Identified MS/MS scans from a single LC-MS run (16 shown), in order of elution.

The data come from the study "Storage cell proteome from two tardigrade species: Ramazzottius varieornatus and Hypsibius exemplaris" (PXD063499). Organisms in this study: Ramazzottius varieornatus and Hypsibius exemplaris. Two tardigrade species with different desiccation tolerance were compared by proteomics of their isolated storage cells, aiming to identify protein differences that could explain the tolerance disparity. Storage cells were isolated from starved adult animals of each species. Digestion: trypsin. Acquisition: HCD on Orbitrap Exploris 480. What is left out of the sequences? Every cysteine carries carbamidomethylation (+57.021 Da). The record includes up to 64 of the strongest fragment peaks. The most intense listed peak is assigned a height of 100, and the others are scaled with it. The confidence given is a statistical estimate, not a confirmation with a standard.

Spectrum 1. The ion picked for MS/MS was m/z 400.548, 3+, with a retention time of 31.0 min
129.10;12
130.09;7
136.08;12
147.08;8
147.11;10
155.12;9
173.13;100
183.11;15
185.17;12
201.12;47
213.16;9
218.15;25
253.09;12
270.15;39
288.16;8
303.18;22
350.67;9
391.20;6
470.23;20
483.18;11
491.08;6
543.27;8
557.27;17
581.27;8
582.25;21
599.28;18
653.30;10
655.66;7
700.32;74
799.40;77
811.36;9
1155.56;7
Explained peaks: 147.11 is y(1), 218.15 is y(2), 470.23 is y(4), 599.28 is y(5), 700.32 is y(6), 350.67 is y(6) 2+, 799.40 is y(7), 201.12 is b(2), 288.16 is b(3), 129.10 is y(1)-H2O, 130.09 is y(1)-NH3, 581.27 is y(5)-H2O, 582.25 is y(5)-NH3, 391.20 is y(7)-H2O 2+, 183.11 is b(2)-H2O, 270.15 is b(3)-H2O, 173.13 is a(2), 185.17 is internal-IV-CO, 213.16 is internal-IV, 253.09 is internal-HD, 483.18 is internal-TEHD
ID: LSSIVTEHDAK
Confidence: 99%
Competing matches: none in contention
Theoretical neutral mass: 1198.6194 Da
From protein: Tyrosine--tRNA ligase (RvY_16965-1, A0A1D1W6M2)
Order taken from the database: L1-S2, H8-D9

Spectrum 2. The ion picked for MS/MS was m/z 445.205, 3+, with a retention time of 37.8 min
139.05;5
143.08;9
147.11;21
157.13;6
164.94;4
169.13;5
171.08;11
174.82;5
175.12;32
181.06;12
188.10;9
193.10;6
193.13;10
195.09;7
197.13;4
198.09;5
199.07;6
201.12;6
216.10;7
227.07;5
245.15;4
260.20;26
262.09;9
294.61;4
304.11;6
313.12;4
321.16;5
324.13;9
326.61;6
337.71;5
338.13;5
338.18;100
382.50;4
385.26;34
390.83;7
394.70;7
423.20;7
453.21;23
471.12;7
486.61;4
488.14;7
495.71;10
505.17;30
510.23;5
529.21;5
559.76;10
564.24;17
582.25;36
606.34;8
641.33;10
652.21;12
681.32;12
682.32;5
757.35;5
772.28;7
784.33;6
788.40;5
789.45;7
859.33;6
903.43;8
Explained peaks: 147.11 is y(1), 260.20 is y(2), 641.33 is y(5), 788.40 is y(6), 394.70 is y(6) 2+, 903.43 is y(7), 559.76 is y(10) 2+, 216.10 is b(2), 198.09 is b(2)-H2O, 199.07 is b(2)-NH3, 188.10 is a(2)
ID: NTSGADFHEDLK
Confidence: 99%
Competing matches: none in contention
Theoretical neutral mass: 1332.5946 Da
From protein: nicotinamidase (RvY_15975-1, A0A1D1W4N6)
Order taken from the database: N1-T2, S3-A5, H8-D10

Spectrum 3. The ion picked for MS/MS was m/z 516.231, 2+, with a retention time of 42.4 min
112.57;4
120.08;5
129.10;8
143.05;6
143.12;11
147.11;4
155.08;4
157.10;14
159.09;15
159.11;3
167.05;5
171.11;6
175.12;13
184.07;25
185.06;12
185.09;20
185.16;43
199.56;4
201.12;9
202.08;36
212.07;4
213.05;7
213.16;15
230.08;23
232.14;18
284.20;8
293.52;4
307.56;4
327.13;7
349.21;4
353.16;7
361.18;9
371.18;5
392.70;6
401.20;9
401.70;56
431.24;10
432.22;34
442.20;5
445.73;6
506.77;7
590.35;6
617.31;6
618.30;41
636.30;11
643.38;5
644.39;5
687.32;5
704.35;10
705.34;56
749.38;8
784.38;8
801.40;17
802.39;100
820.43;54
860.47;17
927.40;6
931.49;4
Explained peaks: 175.12 is y(1), 232.14 is y(2), 361.18 is y(3), 432.22 is y(4), 618.30 is y(5), 705.34 is y(6), 802.39 is y(7), 401.70 is y(7) 2+, 230.08 is b(2), 327.13 is b(3), 687.32 is y(6)-H2O, 392.70 is y(7)-H2O 2+, 212.07 is b(2)-H2O, 213.05 is b(2)-NH3, 202.08 is a(2), 157.10 is internal-PS-CO, 185.09 is internal-PS, 159.09 is Imm-W
ID: NDPSWAEGR
Confidence: 99%
Competing matches: none in contention
Theoretical neutral mass: 1030.4468 Da
Order taken from the database: N1-D2

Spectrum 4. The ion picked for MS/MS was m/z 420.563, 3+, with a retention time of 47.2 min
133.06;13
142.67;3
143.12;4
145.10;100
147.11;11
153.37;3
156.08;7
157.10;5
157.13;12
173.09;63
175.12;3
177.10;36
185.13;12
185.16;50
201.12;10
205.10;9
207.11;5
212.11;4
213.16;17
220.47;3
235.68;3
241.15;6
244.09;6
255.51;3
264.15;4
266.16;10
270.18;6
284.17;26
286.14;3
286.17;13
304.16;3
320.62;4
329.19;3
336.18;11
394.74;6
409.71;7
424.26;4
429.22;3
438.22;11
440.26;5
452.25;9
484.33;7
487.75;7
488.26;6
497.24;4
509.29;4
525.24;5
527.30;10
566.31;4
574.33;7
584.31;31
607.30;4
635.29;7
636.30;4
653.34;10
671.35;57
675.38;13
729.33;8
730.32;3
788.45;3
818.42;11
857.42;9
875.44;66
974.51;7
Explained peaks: 147.11 is y(1), 284.17 is y(2), 440.26 is y(4), 527.30 is y(5), 264.15 is y(5) 2+, 584.31 is y(6), 671.35 is y(7), 336.18 is y(7) 2+, 818.42 is y(8), 409.71 is y(8) 2+, 875.44 is y(9), 438.22 is y(9) 2+, 974.51 is y(10), 487.75 is y(10) 2+, 173.09 is b(2), 286.17 is b(3), 266.16 is y(2)-H2O, 509.29 is y(5)-H2O, 566.31 is y(6)-H2O, 653.34 is y(7)-H2O, 857.42 is y(9)-H2O, 429.22 is y(9)-H2O 2+, 424.26 is b(5)-H2O, 145.10 is a(2), 157.10 is internal-VG, 157.13 is internal-AL-CO, 177.10 is internal-GF-CO, 185.13 is internal-AL, 185.16 is internal-LV-CO, 205.10 is internal-GF, 213.16 is internal-LV, 270.18 is internal-LVG, 304.16 is internal-VGF
ID: TALVGFSGSGVHK
Confidence: 99%
Competing matches: none in contention
Theoretical neutral mass: 1258.6670 Da
From protein: Vitellogenin domain-containing protein (RvY_01091-1, A0A1D1UL60)
Order taken from the database: T1-A2, G10-V11

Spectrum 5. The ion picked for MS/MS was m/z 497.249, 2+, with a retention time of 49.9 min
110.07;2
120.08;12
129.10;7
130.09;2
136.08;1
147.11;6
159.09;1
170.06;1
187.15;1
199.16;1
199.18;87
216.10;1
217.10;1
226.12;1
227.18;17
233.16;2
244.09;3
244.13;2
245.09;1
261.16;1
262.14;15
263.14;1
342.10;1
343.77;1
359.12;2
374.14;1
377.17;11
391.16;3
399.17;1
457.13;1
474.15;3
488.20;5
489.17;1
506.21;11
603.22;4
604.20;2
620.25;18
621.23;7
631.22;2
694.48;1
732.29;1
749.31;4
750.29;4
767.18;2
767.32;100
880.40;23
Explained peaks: 147.11 is y(1), 377.17 is y(3), 506.21 is y(4), 620.25 is y(5), 767.32 is y(6), 880.40 is y(7), 227.18 is b(2), 129.10 is y(1)-H2O, 130.09 is y(1)-NH3, 244.13 is y(2)-H2O, 488.20 is y(4)-H2O, 603.22 is y(5)-NH3, 749.31 is y(6)-H2O, 750.29 is y(6)-NH3, 199.18 is a(2), 216.10 is internal-NE-CO, 233.16 is internal-IF-CO, 244.09 is internal-NE, 261.16 is internal-IF, 391.16 is internal-FNE, 474.15 is internal-NEDD, 120.08 is Imm-F
ID: IIFNEDDK
Confidence: 99%
Competing matches: none in contention
Theoretical neutral mass: 992.4815 Da
Order taken from the database: none

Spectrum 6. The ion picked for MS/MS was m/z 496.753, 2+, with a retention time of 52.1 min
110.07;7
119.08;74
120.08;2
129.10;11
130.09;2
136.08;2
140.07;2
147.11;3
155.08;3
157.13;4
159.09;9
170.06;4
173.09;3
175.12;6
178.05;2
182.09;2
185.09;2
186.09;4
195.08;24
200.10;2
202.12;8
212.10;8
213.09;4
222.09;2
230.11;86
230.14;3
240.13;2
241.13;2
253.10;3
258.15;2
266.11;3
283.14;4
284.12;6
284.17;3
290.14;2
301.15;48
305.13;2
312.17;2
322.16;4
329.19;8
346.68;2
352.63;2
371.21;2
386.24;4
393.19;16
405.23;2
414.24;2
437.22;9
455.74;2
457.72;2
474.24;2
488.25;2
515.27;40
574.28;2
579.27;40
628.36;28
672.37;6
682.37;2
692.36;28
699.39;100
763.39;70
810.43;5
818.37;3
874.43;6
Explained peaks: 175.12 is y(1), 322.16 is y(2), 393.19 is y(3), 579.27 is y(4), 290.14 is y(4) 2+, 692.36 is y(5), 346.68 is y(5) 2+, 763.39 is y(6), 230.11 is b(2), 301.15 is b(3), 414.24 is b(4), 258.15 is y(2)-CH4SO, 305.13 is y(2)-NH3, 329.19 is y(3)-CH4SO, 515.27 is y(4)-CH4SO, 628.36 is y(5)-CH4SO, 699.39 is y(6)-CH4SO, 874.43 is y(7)-NH3, 212.10 is b(2)-H2O, 213.09 is b(2)-NH3, 283.14 is b(3)-H2O, 284.12 is b(3)-NH3, 202.12 is a(2), 386.24 is a(4), 200.10 is internal-QA, 371.21 is internal-AIW, 159.09 is Imm-W
ID: TQAIWAM[Oxidation]R
Confidence: 99%
Competing matches: none in contention
Theoretical neutral mass: 991.4909 Da
From protein: Vitellogenin (RvY_01073-1, A0A1D1UL42)
Order taken from the database: T1-Q2

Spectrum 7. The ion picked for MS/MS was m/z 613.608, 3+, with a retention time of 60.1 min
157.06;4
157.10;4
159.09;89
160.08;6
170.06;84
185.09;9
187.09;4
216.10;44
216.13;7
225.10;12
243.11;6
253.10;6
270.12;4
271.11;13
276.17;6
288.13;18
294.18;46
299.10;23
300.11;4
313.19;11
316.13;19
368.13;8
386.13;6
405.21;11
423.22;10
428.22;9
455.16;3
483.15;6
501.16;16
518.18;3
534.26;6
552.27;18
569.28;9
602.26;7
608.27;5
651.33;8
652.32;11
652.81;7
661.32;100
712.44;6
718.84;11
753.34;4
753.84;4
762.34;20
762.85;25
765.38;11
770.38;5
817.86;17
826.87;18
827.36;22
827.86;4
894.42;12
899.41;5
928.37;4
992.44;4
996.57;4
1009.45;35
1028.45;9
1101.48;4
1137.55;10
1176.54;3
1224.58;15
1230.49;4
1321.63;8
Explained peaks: 294.18 is y(2), 423.22 is y(3), 552.27 is y(4), 651.33 is y(5), 765.38 is y(6), 894.42 is y(7), 1009.45 is y(8), 1137.55 is y(9), 569.28 is y(9) 2+, 1224.58 is y(10), 1321.63 is y(11), 661.32 is y(11) 2+, 718.84 is y(12) 2+, 762.34 is y(13) 2+, 826.87 is y(14) 2+, 316.13 is b(2), 518.18 is b(4), 276.17 is y(2)-H2O, 405.21 is y(3)-H2O, 534.26 is y(4)-H2O, 652.81 is y(11)-NH3 2+, 753.34 is y(13)-H2O 2+, 817.86 is y(14)-H2O 2+, 928.37 is b(8)-NH3, 288.13 is a(2), 157.10 is internal-PS-CO, 185.09 is internal-PS, 216.13 is internal-SK, 313.19 is internal-PSK, 428.22 is internal-DPSK, 159.09 is Imm-W, 753.84 is y(13)-H2O 2+ iso1, 762.85 is y(13) 2+ iso1
ID: WESDPSKDENVEEFK
Confidence: 99%
Competing matches: none in contention
Theoretical neutral mass: 1837.8006 Da
From protein: Secretory-abundant heat soluble protein 2 (SAHS2, J7MAN2)
Order taken from the database: F14-K15

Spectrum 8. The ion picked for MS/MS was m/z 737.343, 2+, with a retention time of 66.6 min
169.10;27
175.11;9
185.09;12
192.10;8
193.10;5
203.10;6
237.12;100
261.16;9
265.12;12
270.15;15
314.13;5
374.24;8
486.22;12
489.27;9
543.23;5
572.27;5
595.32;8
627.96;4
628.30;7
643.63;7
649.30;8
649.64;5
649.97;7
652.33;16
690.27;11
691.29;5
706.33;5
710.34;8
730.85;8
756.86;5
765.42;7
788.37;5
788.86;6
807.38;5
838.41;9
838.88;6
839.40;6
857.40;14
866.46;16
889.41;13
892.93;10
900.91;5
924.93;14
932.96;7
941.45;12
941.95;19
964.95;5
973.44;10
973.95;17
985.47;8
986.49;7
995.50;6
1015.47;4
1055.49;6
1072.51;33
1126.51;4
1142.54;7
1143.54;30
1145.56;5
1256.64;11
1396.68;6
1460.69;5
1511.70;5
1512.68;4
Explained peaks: 261.16 is y(3), 374.24 is y(4), 489.27 is y(5), 652.33 is y(6), 765.42 is y(7), 866.46 is y(8), 995.50 is y(9), 1142.54 is y(10), 203.10 is b(2), 185.09 is b(2)-H2O, 314.13 is b(3)-H2O, 175.11 is a(2)
ID: TTEM[Oxidation]ETIYDLGGK
Confidence: 99%
Competing matches: none in contention
Theoretical neutral mass: 1472.6705 Da
Order taken from the database: G11-K13
Apparently also in the isolation window: TYPATTDGM[Oxidation]IASFQDRYEK [z=3] - 265.12 is b(2), 595.32 is y(4), 838.41 is y(6), 985.47 is y(7), 1072.51 is y(8), 1143.54 is y(9), 1256.64 is y(10), 1460.69 is y(12)

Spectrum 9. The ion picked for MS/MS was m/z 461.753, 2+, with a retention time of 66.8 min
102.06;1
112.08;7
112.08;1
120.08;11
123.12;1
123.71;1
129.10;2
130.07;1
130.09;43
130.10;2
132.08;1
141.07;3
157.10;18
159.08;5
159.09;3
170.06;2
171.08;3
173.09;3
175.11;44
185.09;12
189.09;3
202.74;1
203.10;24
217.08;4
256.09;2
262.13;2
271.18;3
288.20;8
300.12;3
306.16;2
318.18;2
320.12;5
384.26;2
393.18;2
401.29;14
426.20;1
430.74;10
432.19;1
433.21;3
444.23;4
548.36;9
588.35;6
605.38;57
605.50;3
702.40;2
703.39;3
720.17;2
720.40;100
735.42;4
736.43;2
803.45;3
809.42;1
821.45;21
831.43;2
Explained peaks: 288.20 is y(2), 401.29 is y(3), 548.36 is y(4), 605.38 is y(5), 720.40 is y(6), 821.45 is y(7), 203.10 is b(2), 271.18 is y(2)-NH3, 384.26 is y(3)-NH3, 588.35 is y(5)-NH3, 702.40 is y(6)-H2O, 803.45 is y(7)-H2O, 185.09 is b(2)-H2O, 300.12 is b(3)-H2O, 175.11 is a(2), 189.09 is internal-TD-CO, 217.08 is internal-TD, 318.18 is internal-GFL, 320.12 is internal-DGF, 433.21 is internal-DGFL, 120.08 is Imm-F
ID: TTDGFLLR
Confidence: 99%
Competing matches: none in contention
Theoretical neutral mass: 921.4920 Da
Order taken from the database: L7-R8

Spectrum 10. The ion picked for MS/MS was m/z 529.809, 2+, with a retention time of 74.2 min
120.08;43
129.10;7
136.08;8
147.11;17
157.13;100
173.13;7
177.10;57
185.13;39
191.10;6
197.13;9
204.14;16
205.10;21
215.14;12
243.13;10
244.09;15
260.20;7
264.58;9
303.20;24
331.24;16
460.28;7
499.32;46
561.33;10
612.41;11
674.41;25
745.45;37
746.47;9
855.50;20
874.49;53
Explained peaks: 147.11 is y(1), 260.20 is y(2), 331.24 is y(3), 460.28 is y(4), 561.33 is y(5), 674.41 is y(6), 745.45 is y(7), 874.49 is y(8), 185.13 is b(2), 129.10 is y(1)-H2O, 157.13 is a(2), 197.13 is internal-LT-H2O, 215.14 is internal-LT, 243.13 is internal-LE
ID: ALEALTEAIK
Confidence: 99%
Competing matches: none in contention
Theoretical neutral mass: 1057.6019 Da
Order taken from the database: A1-L2

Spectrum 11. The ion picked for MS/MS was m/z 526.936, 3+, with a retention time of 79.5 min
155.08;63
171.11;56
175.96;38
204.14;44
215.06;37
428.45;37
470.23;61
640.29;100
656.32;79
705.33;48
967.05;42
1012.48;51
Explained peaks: 204.14 is y(2), 656.32 is y(5), 1012.48 is y(8), 470.23 is y(12) 3+, 171.11 is b(2), 640.29 is internal-PGIENE
ID: GLPGIENELEWHGK
Confidence: 90%
Competing matches: none in contention
Theoretical neutral mass: 1577.7838 Da
From protein: transketolase (RvY_05085-1, A0A1D1V0K1)
Order taken from the database: G1-L2, P3-E6, N7-L9, E10-H12, G13-K14

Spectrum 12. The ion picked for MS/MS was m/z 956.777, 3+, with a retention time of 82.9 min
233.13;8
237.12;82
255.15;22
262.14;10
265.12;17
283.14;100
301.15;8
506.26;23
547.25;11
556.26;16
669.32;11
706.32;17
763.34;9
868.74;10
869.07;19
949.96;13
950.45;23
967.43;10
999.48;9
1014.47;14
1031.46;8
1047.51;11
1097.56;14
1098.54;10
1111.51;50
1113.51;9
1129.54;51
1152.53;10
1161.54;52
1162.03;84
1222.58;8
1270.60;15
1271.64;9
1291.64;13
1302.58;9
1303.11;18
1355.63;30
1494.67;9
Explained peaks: 262.14 is y(2), 506.26 is y(4), 669.32 is y(5), 1014.47 is y(8), 1111.51 is y(9), 556.26 is y(9) 2+, 1355.63 is y(11), 949.96 is y(16) 2+, 1031.46 is y(17) 2+, 1161.54 is y(19) 2+, 1302.58 is y(22) 2+, 868.74 is y(22) 3+, 265.12 is b(2), 547.25 is b(5), 1047.51 is y(9)-CH4SO, 1291.64 is y(11)-CH4SO, 999.48 is y(17)-CH4SO 2+, 1129.54 is y(19)-CH4SO 2+, 1152.53 is y(19)-H2O 2+, 1270.60 is y(22)-CH4SO 2+, 967.43 is b(17)-H2O 2+, 237.12 is a(2), 283.14 is internal-PGQ, 706.32 is internal-PGQPYY, 869.07 is y(22) 3+ iso1, 950.45 is y(16) 2+ iso1, 1162.03 is y(19) 2+ iso1
ID: TYPGQPYYGPM[Oxidation]NKPFPPTM[Oxidation]YPFDK
Confidence: 90%
Competing matches: none in contention
Theoretical neutral mass: 2867.2975 Da
From protein: Uncharacterized protein (RvY_14811-1, A0A1D1VWA5)
Order taken from the database: T1-Y2, P3-Q5, P6-Y7, G9-K13, P14-F15, P17-M19, P21-F22, D23-K24

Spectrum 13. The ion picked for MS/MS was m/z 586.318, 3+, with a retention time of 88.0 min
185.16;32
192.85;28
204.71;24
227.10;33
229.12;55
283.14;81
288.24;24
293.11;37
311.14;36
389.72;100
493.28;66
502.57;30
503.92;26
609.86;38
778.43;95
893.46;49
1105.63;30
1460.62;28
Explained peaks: 778.43 is y(7), 389.72 is y(7) 2+, 893.46 is y(8), 1105.63 is y(10), 609.86 is y(11) 2+, 311.14 is b(2), 283.14 is a(2), 229.12 is internal-EV, 293.11 is internal-YE
ID: FYEVILVDPAHNAIR
Confidence: 90%
Competing matches: none in contention
Theoretical neutral mass: 1755.9308 Da
From protein: Ribosomal protein L15 (RvY_09404-1, A0A1D1VIB9)
Order taken from the database: F1-Y2, E3-V4, L6-V7, P9-R15

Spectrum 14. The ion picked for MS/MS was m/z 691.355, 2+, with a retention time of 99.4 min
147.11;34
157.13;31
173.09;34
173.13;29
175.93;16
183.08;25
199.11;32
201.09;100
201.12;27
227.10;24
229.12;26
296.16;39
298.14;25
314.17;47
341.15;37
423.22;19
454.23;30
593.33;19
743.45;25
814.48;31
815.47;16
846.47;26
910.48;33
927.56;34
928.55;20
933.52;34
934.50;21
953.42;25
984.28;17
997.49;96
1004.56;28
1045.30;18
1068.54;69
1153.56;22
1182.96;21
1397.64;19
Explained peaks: 147.11 is y(1), 423.22 is y(3), 593.33 is y(5), 910.48 is y(8), 997.49 is y(9), 1068.54 is y(10), 201.09 is b(2), 314.17 is b(3), 846.47 is y(8)-CH4SO, 183.08 is b(2)-H2O, 296.16 is b(3)-H2O, 454.23 is b(5)-H2O, 173.09 is a(2)
ID: EALASGLM[Oxidation]GLFEK
Confidence: 99%
Competing matches: none in contention
Theoretical neutral mass: 1380.6959 Da
From protein: Rab GDP dissociation inhibitor (RvY_05179-1, A0A1D1UU58)
Order taken from the database: E1-A2, G6-M8, G9-L10, F11-E12

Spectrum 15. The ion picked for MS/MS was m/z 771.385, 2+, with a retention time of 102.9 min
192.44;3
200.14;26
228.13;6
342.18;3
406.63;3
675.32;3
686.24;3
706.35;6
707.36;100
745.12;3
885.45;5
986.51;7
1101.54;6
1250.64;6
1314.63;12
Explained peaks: 675.32 is y(5), 885.45 is y(7), 986.51 is y(8), 1314.63 is y(12), 228.13 is b(2), 342.18 is b(4), 1101.54 is b(11), 1250.64 is y(12)-CH4SO, 200.14 is a(2)
ID: NIGGVDTPIM[Oxidation]SFFK
Confidence: 90%
Competing matches: none in contention
Theoretical neutral mass: 1540.7596 Da
From protein: Translationally-controlled tumor protein homolog (RvY_02549-1, A0A1D1US52)
Order taken from the database: N1-I2, V5-D6, P8-I9, M10-S11, F12-K14

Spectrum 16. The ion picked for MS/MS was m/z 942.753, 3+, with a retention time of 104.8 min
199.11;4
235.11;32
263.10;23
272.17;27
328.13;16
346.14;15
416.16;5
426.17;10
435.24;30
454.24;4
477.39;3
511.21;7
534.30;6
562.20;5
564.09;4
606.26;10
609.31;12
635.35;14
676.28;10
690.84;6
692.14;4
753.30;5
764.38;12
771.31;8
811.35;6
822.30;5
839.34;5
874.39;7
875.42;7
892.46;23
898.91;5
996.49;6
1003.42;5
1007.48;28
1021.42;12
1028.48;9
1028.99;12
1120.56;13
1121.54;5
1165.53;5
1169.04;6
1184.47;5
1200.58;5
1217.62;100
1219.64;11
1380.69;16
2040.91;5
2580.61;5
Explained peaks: 272.17 is y(2), 435.24 is y(3), 534.30 is y(4), 635.35 is y(5), 892.46 is y(7), 1007.48 is y(8), 1120.56 is y(9), 1217.62 is y(10), 609.31 is y(10) 2+, 1380.69 is y(11), 690.84 is y(11) 2+, 1028.48 is y(17) 2+, 263.10 is b(2), 426.17 is b(3), 771.31 is b(6), 875.42 is y(7)-NH3, 606.26 is b(5)-H2O, 235.11 is a(2), 199.11 is internal-PT, 328.13 is internal-PTM[Oxidation]-H2O, 346.14 is internal-PTM[Oxidation], 416.16 is internal-GPNM[Oxidation], 676.28 is internal-PYGPNM[Oxidation], 1028.99 is y(17) 2+ iso1
ID: DFYPTM[Oxidation]PYGPNM[Oxidation]YPLDQETVYPR
Confidence: 99%
Competing matches: none in contention
Theoretical neutral mass: 2825.2353 Da
From protein: Uncharacterized protein (RvY_14811-1, A0A1D1VWA5)
Order taken from the database: D1-F2, P4-M6, P7-M12, Q17-E18, P22-R23